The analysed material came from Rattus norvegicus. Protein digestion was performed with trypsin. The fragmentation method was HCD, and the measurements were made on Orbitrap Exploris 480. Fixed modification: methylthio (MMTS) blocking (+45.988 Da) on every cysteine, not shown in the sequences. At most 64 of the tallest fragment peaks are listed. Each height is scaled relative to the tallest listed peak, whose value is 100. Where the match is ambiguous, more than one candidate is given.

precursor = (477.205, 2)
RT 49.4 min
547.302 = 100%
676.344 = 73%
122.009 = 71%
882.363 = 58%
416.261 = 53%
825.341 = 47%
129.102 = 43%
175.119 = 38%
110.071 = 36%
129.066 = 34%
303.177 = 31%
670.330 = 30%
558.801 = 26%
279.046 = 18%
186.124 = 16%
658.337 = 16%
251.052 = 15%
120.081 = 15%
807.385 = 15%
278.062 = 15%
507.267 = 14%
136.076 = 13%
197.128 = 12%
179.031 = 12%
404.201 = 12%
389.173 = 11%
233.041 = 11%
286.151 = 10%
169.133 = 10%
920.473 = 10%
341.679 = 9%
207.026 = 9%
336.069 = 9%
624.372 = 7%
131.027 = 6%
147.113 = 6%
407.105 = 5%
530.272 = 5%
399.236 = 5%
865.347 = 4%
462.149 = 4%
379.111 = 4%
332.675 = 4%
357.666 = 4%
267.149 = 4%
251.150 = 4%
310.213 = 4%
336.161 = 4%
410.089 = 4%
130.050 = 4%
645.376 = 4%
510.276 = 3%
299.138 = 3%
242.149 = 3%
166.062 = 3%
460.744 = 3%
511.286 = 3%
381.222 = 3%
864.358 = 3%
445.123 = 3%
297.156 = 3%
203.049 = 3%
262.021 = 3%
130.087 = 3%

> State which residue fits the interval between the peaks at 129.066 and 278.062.
A gap of 148.996 fits cysteine (C) with methylthio (MMTS) blocking, residue mass 148.997.

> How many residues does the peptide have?
8 residues in total.

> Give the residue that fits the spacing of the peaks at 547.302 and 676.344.
Gap: 129.042 | Match: glutamate (E) | Residue mass: 129.043

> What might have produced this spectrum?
{"AGCEMLQR": 0.99}

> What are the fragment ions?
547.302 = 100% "y4+"
676.344 = 73% "y5+"
122.009 = 71% "none"
882.363 = 58% "y7+"
416.261 = 53% "y3+"
825.341 = 47% "y6+"
129.102 = 43% "none"
175.119 = 38% "y1+"
110.071 = 36% "none"
129.066 = 34% "b2+"
303.177 = 31% "y2+"
670.330 = 30% "none"
558.801 = 26% "none"
279.046 = 18% "int. CE"
186.124 = 16% "none"
658.337 = 16% "y5-H2O+"
251.052 = 15% "int. CE-CO"
120.081 = 15% "none"
807.385 = 15% "none"
278.062 = 15% "b3+"
507.267 = 14% "none"
136.076 = 13% "none"
197.128 = 12% "none"
179.031 = 12% "int. GC-CO"
404.201 = 12% "none"
389.173 = 11% "none"
233.041 = 11% "none"
286.151 = 10% "y2-NH3+"
169.133 = 10% "none"
920.473 = 10% "none"
341.679 = 9% "none"
207.026 = 9% "int. GC"
336.069 = 9% "int. GCE"
624.372 = 7% "none"
131.027 = 6% "none"
147.113 = 6% "none"
407.105 = 5% "b4+"
530.272 = 5% "y4-NH3+"
399.236 = 5% "y3-NH3+"
865.347 = 4% "none"
462.149 = 4% "none"
379.111 = 4% "a4+"
332.675 = 4% "none"
357.666 = 4% "none"
267.149 = 4% "none"
251.150 = 4% "none"
310.213 = 4% "none"
336.161 = 4% "none"
410.089 = 4% "int. CEM"
130.050 = 4% "none"
645.376 = 4% "none"
510.276 = 3% "none"
299.138 = 3% "none"
242.149 = 3% "int. LQ"
166.062 = 3% "none"
460.744 = 3% "none"
511.286 = 3% "none"
381.222 = 3% "none"
864.358 = 3% "y7-H2O+"
445.123 = 3% "none"
297.156 = 3% "none"
203.049 = 3% "none"
262.021 = 3% "none"
130.087 = 3% "none"

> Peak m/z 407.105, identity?
The identity of the m/z 407.105 peak is b4+: the first 4 residues (AGCE), charge 1+.